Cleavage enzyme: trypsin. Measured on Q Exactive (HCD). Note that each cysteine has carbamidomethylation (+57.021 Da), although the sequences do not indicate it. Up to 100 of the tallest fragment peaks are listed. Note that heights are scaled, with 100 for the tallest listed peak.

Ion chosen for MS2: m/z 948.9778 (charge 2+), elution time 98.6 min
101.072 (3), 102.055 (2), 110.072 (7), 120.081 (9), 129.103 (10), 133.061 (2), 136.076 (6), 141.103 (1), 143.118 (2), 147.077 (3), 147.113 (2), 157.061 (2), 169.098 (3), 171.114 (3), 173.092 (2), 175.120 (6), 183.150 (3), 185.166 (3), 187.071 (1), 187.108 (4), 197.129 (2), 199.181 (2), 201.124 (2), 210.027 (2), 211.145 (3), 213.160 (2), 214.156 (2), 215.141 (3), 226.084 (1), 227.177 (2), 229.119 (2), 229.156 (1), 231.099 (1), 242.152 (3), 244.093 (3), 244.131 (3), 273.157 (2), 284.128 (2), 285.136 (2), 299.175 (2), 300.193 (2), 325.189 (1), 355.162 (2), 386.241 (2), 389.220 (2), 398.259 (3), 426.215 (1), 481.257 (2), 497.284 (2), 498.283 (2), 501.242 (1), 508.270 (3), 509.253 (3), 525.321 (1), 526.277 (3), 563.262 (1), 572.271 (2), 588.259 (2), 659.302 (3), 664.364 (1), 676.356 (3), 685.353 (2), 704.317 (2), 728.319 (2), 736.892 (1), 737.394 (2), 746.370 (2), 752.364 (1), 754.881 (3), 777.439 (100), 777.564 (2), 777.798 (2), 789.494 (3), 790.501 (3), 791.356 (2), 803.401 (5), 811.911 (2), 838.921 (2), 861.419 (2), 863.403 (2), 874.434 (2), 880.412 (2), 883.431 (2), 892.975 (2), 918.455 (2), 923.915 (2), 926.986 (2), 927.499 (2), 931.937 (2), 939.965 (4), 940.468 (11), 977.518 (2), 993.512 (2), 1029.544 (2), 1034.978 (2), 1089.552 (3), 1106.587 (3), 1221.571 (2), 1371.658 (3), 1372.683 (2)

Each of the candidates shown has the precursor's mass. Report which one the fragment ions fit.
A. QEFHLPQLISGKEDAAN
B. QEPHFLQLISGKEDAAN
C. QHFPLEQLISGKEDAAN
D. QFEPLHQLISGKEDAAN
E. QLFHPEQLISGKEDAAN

E fits best.

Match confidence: 99%
Peak assignments: {"133.06": "y1", "704.32": "y7", "791.36": "y8", "1371.66": "y13", "754.88": "y14++", "242.15": "b2", "389.22": "b3", "526.28": "b4", "752.36": "b6", "993.51": "b8", "1106.59": "b9", "811.91": "b14++", "187.07": "y2-NH3", "746.37": "y14-NH3++", "508.27": "b4-H2O", "509.25": "b4-NH3", "863.40": "b7-NH3", "1089.55": "b9-NH3", "803.40": "b14-NH3++", "838.92": "b15-NH3++", "874.43": "b16-NH3++", "101.07": "a1", "214.16": "a2", "498.28": "a4", "939.97": "precursor-H2O++", "940.47": "precursor-NH3++", "273.16": "int SGK", "355.16": "int PEQ", "386.24": "int ISGK", "102.06": "Imm-E", "110.07": "Imm-H", "120.08": "Imm-F"}